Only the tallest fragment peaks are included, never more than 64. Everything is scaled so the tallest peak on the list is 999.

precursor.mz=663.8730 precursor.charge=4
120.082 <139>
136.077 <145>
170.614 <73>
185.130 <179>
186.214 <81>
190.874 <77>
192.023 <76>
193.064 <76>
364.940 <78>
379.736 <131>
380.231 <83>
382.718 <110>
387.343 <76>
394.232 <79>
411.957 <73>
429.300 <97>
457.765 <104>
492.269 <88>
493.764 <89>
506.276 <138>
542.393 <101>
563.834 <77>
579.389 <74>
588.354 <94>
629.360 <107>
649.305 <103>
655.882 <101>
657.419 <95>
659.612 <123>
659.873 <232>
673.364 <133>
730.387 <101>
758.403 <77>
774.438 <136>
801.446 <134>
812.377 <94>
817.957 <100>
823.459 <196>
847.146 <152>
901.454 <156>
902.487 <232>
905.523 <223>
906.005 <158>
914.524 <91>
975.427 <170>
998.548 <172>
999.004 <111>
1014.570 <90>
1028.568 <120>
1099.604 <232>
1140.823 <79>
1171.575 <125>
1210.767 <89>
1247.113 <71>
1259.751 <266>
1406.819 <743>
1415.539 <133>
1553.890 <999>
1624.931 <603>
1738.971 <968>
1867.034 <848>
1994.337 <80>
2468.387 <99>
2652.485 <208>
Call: IAK[TMT6plex]DEGANAFFK[TMT6plex]GAWSNVLR
Reliability: very strong, 99%
Modified residues: a TMT 6/10/11-plex tag on K3 and a TMT 6/10/11-plex tag on K12
Elemental formula: C116[13C]8H192N30[15N]2O32
Mass error: +1.5 ppm
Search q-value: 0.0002
Protein: ADP/ATP translocase 1 (Slc25a4, P48962)
Residues: 261-280
Protein's organism: Mus musculus
Precursor neutral mass: 2651.463 Da
Peak assignments: 588.354 (y5), 774.438 (y6), 902.487 (y8), 1259.751 (y9), 1406.819 (y10), 1553.890 (y11), 1624.931 (y12), 1738.971 (y13), 905.523 (y14^2), 1867.034 (y15), 998.548 (y16^2), 2468.387 (y18), 823.459 (y18^3), 847.146 (y19^3), 185.130 (b2), 542.393 (b3), 657.419 (b4), 914.524 (b7), 457.765 (b7^2), 1028.568 (b8), 1099.604 (b9), 506.276 (b8-NH3^2), 659.612 (precursor-NH3^4), 2652.485 (precursor), 120.082 (imm(F))

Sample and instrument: This one is from Mus musculus. Enzyme used for proteolysis: trypsin. Spectra were acquired on LTQ Orbitrap Velos. Charge deconvolution was applied to those fragments whose charge was readable.